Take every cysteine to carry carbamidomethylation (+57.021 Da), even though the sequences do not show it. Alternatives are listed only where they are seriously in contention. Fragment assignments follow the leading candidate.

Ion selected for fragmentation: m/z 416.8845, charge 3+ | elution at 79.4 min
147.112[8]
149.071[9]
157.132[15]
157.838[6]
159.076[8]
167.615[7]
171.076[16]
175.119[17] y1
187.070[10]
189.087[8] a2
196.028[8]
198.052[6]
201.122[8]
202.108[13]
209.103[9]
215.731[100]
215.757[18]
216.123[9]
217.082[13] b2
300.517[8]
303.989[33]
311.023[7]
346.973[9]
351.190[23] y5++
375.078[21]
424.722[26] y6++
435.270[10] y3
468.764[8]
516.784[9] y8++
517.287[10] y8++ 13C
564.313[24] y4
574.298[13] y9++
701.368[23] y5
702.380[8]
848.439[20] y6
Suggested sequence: TDALFHEFLR
Est. probability: 99%
Modifications: none | Elemental formula: C58H85N15O16 | Theoretical neutral mass: 1247.6299 Da | Share of listed intensity explained: 36% | Bonds covered: 7 of 9 | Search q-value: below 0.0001 | Protein match: CACN subunit beta associated regulatory protein (CBARP, E1BI93) | Taxon: Bos taurus | Order not fixed by the main ion series: A3-L4, F8-L9

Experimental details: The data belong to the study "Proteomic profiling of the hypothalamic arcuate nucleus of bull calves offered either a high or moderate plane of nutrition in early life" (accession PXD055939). The sample analysed here came from Bos taurus. Sample conditions: material: hypothalamic arcuate nucleus. Enzyme: trypsin. Acquisition: HCD on Q Exactive HF.